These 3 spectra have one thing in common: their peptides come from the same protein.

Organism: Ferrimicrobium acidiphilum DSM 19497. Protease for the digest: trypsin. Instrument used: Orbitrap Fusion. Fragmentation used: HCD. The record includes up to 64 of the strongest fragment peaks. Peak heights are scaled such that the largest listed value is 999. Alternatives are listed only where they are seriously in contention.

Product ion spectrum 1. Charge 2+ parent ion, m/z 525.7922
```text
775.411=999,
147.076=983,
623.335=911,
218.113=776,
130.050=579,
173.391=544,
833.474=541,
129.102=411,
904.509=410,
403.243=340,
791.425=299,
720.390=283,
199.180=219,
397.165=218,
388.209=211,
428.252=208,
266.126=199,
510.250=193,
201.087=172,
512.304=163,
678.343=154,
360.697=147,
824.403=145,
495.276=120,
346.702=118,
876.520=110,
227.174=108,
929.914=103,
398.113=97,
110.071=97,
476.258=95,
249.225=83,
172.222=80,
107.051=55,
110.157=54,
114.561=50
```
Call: ILMHQPLAQ, probability 0.99
Marked peaks:
110.071: H immonium
130.050: y1-17
147.076: y1
199.180: a2
201.087: y2-17
218.113: y2
227.174: b2
266.126: int. HQ
360.697: b6^2+
397.165: int. MHQ
428.252: y4
495.276: b4
510.250: int. LMHQ
623.335: b5
720.390: b6
824.403: y7
833.474: b7
904.509: b8

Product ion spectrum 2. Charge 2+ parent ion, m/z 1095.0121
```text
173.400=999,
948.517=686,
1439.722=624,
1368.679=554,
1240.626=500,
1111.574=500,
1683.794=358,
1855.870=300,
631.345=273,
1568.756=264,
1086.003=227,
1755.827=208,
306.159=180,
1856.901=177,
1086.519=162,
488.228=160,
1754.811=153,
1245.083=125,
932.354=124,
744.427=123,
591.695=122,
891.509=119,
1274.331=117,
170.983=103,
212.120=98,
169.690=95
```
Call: WFTADEAQEYGFIDQ[+0.9840]VIR, probability 0.95
Marked peaks:
306.159: a2
488.228: b4-18
631.345: y5
744.427: y6
891.509: y7
948.517: y8
1086.003: parent-18^2+
1086.519: parent-17^2+
1111.574: y9
1240.626: y10
1368.679: y11
1439.722: y12
1568.756: y13
1683.794: y14
1754.811: y15
1755.827: y15 M+1
1855.870: y16

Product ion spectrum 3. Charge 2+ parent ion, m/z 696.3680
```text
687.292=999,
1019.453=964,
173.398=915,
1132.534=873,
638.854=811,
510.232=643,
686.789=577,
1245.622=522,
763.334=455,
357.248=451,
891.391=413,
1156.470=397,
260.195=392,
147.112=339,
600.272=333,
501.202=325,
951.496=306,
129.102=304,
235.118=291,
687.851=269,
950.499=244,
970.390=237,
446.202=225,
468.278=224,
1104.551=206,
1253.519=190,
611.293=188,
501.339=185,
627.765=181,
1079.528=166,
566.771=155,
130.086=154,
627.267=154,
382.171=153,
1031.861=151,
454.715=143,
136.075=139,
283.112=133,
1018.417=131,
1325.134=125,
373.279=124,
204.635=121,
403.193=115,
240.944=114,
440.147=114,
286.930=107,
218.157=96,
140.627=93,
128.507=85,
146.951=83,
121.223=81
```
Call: DRGGDVYQQLLK, probability 0.99
Marked peaks:
129.102: y1-18
130.086: y1-17
136.075: Y immonium
147.112: y1
260.195: y2
373.279: y3
382.171: b7^2+
446.202: b8^2+
501.202: b5
501.339: y4
510.232: b9^2+
566.771: b10^2+
600.272: b6
638.854: y11^2+
687.851: parent-17^2+
763.334: b7
891.391: b8
1019.453: b9
1132.534: b10
1245.622: b11

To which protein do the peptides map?
ATP-dependent Clp protease proteolytic subunit (clpP1, A0A0D8FVW7).

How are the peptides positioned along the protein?
DRGGDVYQQLLK (32-43), ILMHQPLAQ (137-145), WFTADEAQEYGFIDQVIR (191-208).

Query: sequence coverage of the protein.
18% coverage, from 39 of 221 residues.